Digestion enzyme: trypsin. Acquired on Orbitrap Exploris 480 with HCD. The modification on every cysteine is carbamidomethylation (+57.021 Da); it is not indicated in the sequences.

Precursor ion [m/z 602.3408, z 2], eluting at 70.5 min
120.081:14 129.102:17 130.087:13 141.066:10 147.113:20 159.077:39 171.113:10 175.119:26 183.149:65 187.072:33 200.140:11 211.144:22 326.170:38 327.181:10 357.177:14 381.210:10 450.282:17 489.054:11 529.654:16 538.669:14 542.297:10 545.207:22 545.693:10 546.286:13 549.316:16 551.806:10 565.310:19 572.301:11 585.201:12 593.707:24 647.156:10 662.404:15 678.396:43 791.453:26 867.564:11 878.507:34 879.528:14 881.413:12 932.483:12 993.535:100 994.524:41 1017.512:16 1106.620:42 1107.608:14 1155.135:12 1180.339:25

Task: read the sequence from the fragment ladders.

Since the precursor at m/z 602.3408 has charge 2+, its neutral mass is 1202.667 Da.

The y series goes from the C-terminus, and its starting value is water plus a proton (19.018):
y1 175.119: +156.101 = R
y3 450.282: +275.163 = a gap, perhaps F + K
y4 565.310: +115.028 = D
y5 678.396: +113.086 = L/I
y7 878.507: +200.111 = a gap, perhaps L/I + S, or T + V
y8 993.535: +115.028 = D
y9 1106.620: +113.085 = L/I
The last y ion falls 97.05 short of MH+, which corresponds to P

b ions in order from the N-terminus, measured from a proton (1.007):
b2 211.144: +210.137 = a gap, perhaps L/I + P
b3 326.170: +115.026 = D

Reading, N- to C-terminus: PLD[200.111]LD[275.163]R (unresolved stretches are given as masses). L stands for leucine or isoleucine, which have the same mass.

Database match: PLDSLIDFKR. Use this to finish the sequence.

200.111: SL, 200.116 by calculation
275.163: FK, 275.163 by calculation
The whole peptide comes to 1202.666 Da, against 1202.667 measured.

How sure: 99%
Fragment annotation: {"175.12": "y1", "450.28": "y3", "565.31": "y4", "678.40": "y5", "878.51": "y7", "993.54": "y8", "1106.62": "y9", "211.14": "b2", "326.17": "b3", "183.15": "a2", "120.08": "imm. F"}